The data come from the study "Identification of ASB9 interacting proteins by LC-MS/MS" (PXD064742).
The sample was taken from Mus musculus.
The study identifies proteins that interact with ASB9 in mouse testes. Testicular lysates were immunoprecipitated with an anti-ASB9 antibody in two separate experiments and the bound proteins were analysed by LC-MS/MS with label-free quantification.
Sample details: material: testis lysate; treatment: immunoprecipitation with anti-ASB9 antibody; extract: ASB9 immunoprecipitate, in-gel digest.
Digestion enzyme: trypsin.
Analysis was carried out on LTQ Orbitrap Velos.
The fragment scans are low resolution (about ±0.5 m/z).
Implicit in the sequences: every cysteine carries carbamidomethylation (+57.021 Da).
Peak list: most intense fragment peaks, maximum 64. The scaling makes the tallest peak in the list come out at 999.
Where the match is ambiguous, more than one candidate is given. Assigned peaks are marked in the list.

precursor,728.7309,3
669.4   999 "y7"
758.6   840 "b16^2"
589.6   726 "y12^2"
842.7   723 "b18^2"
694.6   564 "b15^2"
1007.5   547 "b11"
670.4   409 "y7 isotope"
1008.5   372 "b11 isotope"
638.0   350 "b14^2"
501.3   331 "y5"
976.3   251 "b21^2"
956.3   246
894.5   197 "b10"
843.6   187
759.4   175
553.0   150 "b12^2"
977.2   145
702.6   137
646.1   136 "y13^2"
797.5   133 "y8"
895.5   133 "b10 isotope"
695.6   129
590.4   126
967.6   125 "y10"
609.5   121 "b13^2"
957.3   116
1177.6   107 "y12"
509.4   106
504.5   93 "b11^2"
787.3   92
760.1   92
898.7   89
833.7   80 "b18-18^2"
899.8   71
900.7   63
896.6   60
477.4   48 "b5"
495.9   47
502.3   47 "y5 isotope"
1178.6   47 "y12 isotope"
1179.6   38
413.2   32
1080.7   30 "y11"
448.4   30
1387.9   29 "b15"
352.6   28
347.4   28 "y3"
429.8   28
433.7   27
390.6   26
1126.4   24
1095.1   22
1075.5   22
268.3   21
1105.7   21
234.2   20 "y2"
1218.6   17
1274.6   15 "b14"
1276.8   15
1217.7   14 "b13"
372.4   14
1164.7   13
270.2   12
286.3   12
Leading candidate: NGPHASSSGVLPLGLQPAPGLSK
Confidence: 0.99
Other possibilities: -
Mods: none
Molecular formula: C96H158N28O30
Calculated monoisotopic mass: 2183.1699 Da
Explained intensity: 77%
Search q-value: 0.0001